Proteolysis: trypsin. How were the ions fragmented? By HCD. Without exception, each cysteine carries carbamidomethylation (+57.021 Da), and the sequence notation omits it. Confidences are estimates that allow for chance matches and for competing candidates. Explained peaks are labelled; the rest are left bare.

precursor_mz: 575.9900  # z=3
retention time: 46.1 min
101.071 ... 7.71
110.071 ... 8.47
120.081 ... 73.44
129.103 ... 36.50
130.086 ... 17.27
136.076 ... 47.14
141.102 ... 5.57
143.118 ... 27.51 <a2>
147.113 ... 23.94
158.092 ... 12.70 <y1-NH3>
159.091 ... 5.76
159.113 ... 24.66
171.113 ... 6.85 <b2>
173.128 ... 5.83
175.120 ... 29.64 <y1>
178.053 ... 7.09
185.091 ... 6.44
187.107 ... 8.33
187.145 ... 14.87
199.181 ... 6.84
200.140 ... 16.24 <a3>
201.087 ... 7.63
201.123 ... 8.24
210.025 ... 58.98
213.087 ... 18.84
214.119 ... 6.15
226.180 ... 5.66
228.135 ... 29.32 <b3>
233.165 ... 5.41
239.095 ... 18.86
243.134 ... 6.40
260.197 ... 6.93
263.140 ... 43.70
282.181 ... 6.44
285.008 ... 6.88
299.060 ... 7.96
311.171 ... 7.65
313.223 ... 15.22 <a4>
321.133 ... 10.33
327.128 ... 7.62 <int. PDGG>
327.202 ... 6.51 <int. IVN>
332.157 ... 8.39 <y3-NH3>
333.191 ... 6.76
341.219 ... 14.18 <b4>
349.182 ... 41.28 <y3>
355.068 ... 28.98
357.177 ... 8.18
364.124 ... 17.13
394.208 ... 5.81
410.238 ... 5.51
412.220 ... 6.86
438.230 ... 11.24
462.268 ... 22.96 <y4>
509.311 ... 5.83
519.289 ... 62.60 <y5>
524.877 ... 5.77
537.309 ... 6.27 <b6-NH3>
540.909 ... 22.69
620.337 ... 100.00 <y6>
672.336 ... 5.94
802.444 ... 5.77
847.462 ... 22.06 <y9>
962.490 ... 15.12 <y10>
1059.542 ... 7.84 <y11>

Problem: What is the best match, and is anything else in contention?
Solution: LGGIVNLPDGGITGISSR - 0.99

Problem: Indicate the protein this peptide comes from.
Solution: Cation channel sperm-associated auxiliary subunit epsilon (CATSPERE, Q5SY80), residues 316 to 333.

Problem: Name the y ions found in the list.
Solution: y1, y3, y4, y5, y6, y9, y10 and y11.

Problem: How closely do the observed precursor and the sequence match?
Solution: We calculate m/z 575.9880, so the error is +3.5 ppm.

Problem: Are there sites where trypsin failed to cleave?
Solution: None were missed.